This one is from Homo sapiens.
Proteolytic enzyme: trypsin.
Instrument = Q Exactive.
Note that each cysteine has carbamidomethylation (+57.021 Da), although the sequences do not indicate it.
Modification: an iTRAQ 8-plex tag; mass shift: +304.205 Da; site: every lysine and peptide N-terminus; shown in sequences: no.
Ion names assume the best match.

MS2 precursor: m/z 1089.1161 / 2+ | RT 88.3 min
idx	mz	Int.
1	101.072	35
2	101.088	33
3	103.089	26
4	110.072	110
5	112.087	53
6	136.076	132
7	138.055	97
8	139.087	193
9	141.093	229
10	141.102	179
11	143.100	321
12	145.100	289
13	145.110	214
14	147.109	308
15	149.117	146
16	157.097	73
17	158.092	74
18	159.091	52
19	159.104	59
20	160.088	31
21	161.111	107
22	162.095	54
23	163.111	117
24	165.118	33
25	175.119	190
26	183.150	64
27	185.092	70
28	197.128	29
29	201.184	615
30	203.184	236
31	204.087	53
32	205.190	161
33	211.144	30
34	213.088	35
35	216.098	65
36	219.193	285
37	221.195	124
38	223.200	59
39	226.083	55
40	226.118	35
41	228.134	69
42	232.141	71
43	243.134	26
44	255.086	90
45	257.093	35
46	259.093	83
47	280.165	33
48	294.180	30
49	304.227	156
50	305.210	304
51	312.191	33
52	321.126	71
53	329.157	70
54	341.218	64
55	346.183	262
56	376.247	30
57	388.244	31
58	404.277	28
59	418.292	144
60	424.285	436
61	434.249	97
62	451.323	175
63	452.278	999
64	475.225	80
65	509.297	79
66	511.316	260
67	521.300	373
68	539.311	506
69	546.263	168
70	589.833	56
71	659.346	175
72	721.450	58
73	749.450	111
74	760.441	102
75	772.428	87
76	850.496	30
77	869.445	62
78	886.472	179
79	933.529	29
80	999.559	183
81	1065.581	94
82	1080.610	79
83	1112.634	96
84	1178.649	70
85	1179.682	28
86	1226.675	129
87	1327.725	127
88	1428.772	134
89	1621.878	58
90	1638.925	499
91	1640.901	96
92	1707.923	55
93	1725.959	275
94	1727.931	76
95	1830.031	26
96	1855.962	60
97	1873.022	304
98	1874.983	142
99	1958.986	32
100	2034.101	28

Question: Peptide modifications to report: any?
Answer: No modifications to list.

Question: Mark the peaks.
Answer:
112.087  immonium R-17
157.097  internal SP-28
158.092  y1-17
175.119  y1
183.150  internal PL-28
185.092  internal SP
211.144  internal PL
216.098  internal TN
228.134  internal NL
232.141  y2
294.180  internal PLT-18
305.210  cleaved tag
312.191  internal PLT
329.157  y3-17
341.218  internal NLI
346.183  y3
424.285  a1
452.278  b1
475.225  y4
511.316  a2
521.300  b2-18
539.311  b2
546.263  y5
659.346  y6
721.450  a4
749.450  b4
772.428  y7
850.496  b5
869.445  y8-17
886.472  y8
933.529  b6-18
999.559  y9
1065.581  b7
1080.610  precursor-17^2
1112.634  y10
1178.649  b8
1226.675  y11
1327.725  y12
1428.772  y13
1621.878  y15-17
1638.925  y15
1707.923  y16-18
1725.959  y16

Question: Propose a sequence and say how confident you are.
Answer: {"FSPLTTNLINLLAENGR": "99%"}